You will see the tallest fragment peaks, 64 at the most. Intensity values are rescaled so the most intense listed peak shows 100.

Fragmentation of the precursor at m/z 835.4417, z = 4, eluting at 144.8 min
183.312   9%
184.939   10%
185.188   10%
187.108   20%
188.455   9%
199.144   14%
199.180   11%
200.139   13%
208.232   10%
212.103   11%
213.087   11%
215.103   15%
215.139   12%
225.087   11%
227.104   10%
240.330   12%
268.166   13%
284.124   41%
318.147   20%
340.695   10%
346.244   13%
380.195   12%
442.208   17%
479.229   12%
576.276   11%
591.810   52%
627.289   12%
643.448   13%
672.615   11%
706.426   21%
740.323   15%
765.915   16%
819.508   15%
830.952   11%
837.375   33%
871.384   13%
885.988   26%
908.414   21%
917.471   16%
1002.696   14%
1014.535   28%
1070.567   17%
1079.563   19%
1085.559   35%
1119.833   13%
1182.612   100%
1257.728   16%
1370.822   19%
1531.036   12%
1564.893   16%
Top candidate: VAM[+15.9949]PADWPNNLLIKDHVIIPPANNVEDAKK
Estimated probability: 60%
Alternative assignments: -
Neutral mass: 3337.738 Da
Fragment ions: 346.244 y3 +AKK, 917.471 y8, 1085.559 y10 +PA, 1182.612 y11 +P, 591.810 y11^2, 318.147 b3 +VAM[+15.9949], 1070.567 b19-NH3^2, 284.124 int. PAD, 380.195 int. PPAN

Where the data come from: The biological material was derived from Chlorobaculum tepidum TLS. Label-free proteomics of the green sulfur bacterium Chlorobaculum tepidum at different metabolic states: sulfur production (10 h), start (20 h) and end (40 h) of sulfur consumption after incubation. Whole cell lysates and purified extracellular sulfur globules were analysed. Proteolytic enzyme: trypsin. Peptide fragmentation: HCD.